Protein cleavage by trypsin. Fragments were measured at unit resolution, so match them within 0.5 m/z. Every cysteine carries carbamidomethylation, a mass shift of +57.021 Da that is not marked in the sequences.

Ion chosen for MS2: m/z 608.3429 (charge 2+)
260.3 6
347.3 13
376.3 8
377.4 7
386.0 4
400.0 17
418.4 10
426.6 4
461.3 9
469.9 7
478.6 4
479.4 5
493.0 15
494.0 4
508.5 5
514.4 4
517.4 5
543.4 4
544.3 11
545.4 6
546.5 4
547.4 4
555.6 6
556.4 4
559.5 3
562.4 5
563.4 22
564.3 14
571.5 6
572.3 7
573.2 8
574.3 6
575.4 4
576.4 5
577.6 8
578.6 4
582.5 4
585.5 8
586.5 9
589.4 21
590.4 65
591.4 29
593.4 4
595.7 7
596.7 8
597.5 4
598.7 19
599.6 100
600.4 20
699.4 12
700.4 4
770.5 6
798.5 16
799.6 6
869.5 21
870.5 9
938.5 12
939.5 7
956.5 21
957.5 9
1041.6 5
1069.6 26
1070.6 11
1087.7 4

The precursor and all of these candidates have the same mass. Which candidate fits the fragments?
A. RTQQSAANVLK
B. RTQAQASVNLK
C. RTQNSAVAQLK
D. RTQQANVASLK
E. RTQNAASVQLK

Which one? D, RTQQANVASLK. b and y ions matched in the spectrum: 8 for A, 7 for B, 6 for C, 15 for D and 8 for E.

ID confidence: 0.99
Fragment ions: y_2 260.3, y_3 347.3, y_4 418.4, y_5 517.4, b_4 514.4, b_5 585.5, b_6 699.4, b_7 798.5, b_7^2+ 400.0, b_8 869.5, b_9 956.5, b_10 1069.6, b_9-H2O 938.5, a_7 770.5, precursor-H2O^2+ 599.6, b_6 M+1 700.4, b_7 M+1 799.6, b_8 M+1 870.5, b_9 M+1 957.5, b_10 M+1 1070.6